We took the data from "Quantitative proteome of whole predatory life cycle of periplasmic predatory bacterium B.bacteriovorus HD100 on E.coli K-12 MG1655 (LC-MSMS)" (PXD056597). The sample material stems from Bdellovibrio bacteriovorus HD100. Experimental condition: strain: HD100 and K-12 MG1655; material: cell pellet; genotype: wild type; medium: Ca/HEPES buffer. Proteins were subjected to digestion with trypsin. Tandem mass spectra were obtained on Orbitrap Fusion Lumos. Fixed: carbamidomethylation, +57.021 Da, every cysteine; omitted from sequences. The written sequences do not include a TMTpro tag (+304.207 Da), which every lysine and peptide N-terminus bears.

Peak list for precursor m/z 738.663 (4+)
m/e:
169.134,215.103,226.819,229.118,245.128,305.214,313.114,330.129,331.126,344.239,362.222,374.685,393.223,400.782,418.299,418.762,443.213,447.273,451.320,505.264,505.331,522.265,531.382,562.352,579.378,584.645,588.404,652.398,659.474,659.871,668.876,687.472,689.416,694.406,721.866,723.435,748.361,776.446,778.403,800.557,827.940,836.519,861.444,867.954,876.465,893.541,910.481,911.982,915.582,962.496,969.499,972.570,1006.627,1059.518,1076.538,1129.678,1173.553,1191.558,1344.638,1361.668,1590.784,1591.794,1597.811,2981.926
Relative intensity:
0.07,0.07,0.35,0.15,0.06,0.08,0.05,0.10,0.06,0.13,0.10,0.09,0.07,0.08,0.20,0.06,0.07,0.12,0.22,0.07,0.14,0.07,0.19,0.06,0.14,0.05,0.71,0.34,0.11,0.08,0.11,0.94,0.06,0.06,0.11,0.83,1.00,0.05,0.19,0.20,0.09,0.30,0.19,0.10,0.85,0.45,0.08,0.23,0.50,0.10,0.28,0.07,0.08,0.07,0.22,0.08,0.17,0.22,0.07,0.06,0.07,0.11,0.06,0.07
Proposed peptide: LLGVLDVDAPVLNRFDSEDQK
Posterior probability: 0.99
Not ruled out: nothing close
PTMs: only the fixed ones; Chemical formula: C119[13C]14H217N29[15N]4O41; Monoisotopic mass: 2950.6261 Da; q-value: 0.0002; From protein: GAF domain-containing protein (Bd3517, Q6MHM4); Location: 125-145; Organism: Bdellovibrio bacteriovorus; Observed mass: 2950.623 Da; Order not fixed by the main ion series: N13-D16, S17-E18
Fragment matches: 215.103 internal DV | 229.118 internal LD | 305.214 tag ion | 330.129 internal DVD | 418.299 b_1 | 443.213 internal LDVD | 451.320 y_1 | 531.382 b_2 | 562.352 y_2-17 | 579.378 y_2 | 584.645 y_12(3+) | 588.404 b_3 | 659.474 a_4 | 687.472 b_4 | 694.406 y_3 | 721.866 y_9(2+) | 778.403 y_10(2+) | 800.557 b_5 | 827.940 y_11(2+) | 867.954 y_12-17(2+) | 876.465 y_12(2+) | 910.481 y_5 | 911.982 y_13(2+) | 915.582 b_6 | 969.499 y_14(2+) | 1076.538 y_16(2+) | 1129.678 b_8